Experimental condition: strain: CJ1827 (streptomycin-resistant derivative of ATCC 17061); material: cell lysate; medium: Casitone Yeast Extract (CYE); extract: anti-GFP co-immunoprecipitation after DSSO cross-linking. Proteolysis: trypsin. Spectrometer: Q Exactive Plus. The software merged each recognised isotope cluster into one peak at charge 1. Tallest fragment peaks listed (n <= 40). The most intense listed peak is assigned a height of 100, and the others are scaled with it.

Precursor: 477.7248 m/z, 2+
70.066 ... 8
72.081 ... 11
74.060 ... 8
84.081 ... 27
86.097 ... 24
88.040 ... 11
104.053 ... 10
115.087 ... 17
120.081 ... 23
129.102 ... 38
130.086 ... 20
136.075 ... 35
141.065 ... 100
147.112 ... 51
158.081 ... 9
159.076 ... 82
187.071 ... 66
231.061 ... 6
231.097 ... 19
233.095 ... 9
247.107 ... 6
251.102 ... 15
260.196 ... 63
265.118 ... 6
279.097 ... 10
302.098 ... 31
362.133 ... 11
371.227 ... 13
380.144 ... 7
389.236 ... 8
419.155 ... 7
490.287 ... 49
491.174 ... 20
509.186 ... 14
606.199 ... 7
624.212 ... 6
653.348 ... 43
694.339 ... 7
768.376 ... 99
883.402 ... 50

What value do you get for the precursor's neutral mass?
Evaluating 2 × (m/z − 1.00728) gives 953.435 Da.

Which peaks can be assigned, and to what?
mz,ion
147.11,y1 +K
260.20,y2 +I
389.24,y3 +E
490.29,y4 +T
653.35,y5 +Y
768.38,y6 +D
883.40,y7 +D
187.07,b2 +AD
302.10,b3 +D
129.10,y1-H2O
130.09,y1-NH3
371.23,y3-H2O
159.08,a2
231.06,DD internal
231.10,TE internal
247.11,YT-H2O internal
251.10,DY-CO internal
265.12,YT internal
279.10,DY internal
362.13,DYT-H2O internal
380.14,DYT internal
509.19,DYTE internal
74.06,imm T
84.08,imm K-NH3
86.10,imm L/I
88.04,imm D
136.08,imm Y

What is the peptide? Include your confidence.
ADDYTEIK
Posterior probability: 99%

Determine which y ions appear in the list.
y1, y2, y3, y4, y5, y6 and y7.

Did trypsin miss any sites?
No.

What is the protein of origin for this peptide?
DUF2874 domain containing protein (SAMN05444388_111142, A0A1M6NUZ8), residues 35 to 42.